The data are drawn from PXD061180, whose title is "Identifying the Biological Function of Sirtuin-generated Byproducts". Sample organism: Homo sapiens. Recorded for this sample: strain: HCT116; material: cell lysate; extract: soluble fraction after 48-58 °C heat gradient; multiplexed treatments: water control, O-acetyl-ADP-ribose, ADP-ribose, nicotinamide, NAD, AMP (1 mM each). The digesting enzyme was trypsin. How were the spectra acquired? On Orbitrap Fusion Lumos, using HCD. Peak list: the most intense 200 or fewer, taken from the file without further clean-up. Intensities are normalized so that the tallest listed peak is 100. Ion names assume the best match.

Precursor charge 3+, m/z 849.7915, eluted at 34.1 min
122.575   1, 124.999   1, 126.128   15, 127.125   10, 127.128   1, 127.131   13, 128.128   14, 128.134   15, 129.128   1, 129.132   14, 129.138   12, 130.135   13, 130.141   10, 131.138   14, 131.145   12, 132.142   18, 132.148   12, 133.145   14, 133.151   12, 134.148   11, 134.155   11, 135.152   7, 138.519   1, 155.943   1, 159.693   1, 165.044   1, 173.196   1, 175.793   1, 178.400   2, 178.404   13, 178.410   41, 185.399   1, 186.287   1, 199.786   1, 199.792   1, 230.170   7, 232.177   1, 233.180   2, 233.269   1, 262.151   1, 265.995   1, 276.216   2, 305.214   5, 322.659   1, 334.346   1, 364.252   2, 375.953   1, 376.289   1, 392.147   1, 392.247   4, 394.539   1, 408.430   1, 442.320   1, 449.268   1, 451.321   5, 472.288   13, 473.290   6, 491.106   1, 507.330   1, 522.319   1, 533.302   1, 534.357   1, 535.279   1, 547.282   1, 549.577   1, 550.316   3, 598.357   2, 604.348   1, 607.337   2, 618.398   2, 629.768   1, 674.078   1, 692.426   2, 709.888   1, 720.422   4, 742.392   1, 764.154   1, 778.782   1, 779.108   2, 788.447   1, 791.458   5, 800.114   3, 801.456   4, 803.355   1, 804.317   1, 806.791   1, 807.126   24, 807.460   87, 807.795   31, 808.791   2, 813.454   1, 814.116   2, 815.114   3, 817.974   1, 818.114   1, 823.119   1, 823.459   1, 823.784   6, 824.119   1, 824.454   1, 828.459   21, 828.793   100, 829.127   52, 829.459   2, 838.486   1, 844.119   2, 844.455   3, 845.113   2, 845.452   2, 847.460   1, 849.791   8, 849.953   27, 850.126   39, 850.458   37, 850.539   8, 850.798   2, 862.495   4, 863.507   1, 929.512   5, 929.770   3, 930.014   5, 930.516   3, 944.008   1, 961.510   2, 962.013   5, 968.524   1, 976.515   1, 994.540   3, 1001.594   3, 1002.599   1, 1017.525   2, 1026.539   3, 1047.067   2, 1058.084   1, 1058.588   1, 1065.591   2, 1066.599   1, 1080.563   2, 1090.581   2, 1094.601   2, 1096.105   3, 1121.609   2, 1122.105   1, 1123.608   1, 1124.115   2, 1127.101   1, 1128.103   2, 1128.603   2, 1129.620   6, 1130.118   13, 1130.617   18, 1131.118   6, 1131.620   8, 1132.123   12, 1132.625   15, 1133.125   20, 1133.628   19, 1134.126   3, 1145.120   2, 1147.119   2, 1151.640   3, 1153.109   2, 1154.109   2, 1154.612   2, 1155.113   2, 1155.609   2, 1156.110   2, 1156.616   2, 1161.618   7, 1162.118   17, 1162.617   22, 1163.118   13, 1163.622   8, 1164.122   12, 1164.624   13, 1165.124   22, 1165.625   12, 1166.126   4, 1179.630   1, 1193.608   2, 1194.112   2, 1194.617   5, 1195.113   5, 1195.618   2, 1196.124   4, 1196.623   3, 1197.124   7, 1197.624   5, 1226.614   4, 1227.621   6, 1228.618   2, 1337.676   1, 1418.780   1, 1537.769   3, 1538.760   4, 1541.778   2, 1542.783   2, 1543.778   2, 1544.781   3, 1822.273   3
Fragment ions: y1+ +K[TMTpro] 451.321 | y2+ +M[Oxidation] 598.357 | y6+ 1065.591 | y6++ 533.302 | b1+ +[TMTpro]-S 392.247 | b2+ +G 449.268 | b3+ +T 550.316 | b4+ +G 607.337 | b5+ +I 720.422 | b6+ +A 791.458 | b7+ +A 862.495 | b9+ +MS 1080.563 | b10+ +V 1179.630 | y2-CH4SO+ 534.357 | y6-CH4SO+ 1001.594 | y14-H2O++ 962.013 | b10-H2O+ 1161.618 | b12-CH4SO+ 1418.780 | a1+ 364.252 | a3+ 522.319 | a5+ 692.426 | a10+ 1151.640 | precursor-CH4SO+++ 828.459 | precursor-NH3+++ 844.119 | precursor+++ 849.791 | tag ion 305.214 | reporter 126.128 | reporter 127.125 | reporter 127.128 | reporter 127.131 | reporter 128.128 | reporter 128.134 | reporter 129.128 | reporter 129.132 | reporter 129.138 | reporter 130.135 | reporter 130.141 | reporter 131.138 | reporter 131.145 | reporter 132.142 | reporter 132.148 | reporter 133.145 | reporter 133.151 | reporter 134.148 | reporter 134.155 | reporter 135.152 | precursor-NH3+++ isotope 844.455 | y6-CH4SO+ isotope 1002.599 | y6+ isotope 1066.599
Suggested sequence: [TMTpro]-SGTGIAAMSVM[Oxidation]RPEQIM[Oxidation]K[TMTpro] 90%
Mods: a TMTpro tag on the N-terminus, oxidation on M11, oxidation on M17 and a TMTpro tag on K18; Intensity explained: 26%; Precursor neutral mass: 2546.353 Da